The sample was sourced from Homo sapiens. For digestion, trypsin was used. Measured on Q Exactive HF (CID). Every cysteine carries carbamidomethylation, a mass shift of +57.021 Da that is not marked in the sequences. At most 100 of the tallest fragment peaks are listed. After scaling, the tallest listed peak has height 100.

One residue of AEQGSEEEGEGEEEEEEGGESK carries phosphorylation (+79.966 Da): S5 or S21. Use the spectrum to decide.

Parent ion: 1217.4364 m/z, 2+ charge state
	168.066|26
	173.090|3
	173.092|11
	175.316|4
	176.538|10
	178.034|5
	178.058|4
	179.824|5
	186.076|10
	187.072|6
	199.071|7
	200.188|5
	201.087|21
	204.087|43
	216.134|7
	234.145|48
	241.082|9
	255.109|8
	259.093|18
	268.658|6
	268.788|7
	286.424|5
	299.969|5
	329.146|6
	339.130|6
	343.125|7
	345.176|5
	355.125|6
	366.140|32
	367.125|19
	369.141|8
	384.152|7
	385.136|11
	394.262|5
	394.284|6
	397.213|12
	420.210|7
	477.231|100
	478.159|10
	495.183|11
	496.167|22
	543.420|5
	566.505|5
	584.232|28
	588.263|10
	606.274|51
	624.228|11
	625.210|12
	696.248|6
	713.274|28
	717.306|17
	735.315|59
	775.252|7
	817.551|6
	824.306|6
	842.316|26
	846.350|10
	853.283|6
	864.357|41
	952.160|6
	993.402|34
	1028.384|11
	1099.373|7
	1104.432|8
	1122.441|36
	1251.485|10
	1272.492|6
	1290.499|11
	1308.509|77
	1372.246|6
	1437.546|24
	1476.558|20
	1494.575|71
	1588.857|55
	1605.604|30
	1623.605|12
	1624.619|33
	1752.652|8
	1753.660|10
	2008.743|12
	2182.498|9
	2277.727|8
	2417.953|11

Checked against y5 at 477.231, y12 at 1308.509 and y14 at 1494.575: S5 fits, no fit for S21. S5 bears the modification, and the peptide is AEQGS[Phospho]EEEGEGEEEEEEGGESK.

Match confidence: very strong, 99%
Marked peaks: 173.092 a2 | 187.072 internal EG | 201.087 b2 | 216.134 y2-H2O | 234.145 y2 | 241.082 internal EE-H2O | 259.093 internal EE | 329.146 b3 | 345.176 y3-H2O | 369.141 b4-NH3 | 420.210 y4 | 477.231 y5 | 584.232 b6-H3PO4 | 588.263 y6-H2O | 606.274 y6 | 713.274 b7-H3PO4 | 717.306 y7-H2O | 735.315 y7 | 842.316 b8-H3PO4 | 846.350 y8-H2O | 864.357 y8 | 993.402 y9 | 1028.384 b10-H3PO4 | 1104.432 y10-H2O | 1122.441 y10 | 1251.485 y11 | 1290.499 y12-H2O | 1308.509 y12 | 1437.546 y13 | 1476.558 y14-H2O | 1494.575 y14 | 1605.604 y15-H2O | 1623.605 y15 | 1752.652 y16 | 1753.660 y16 isotope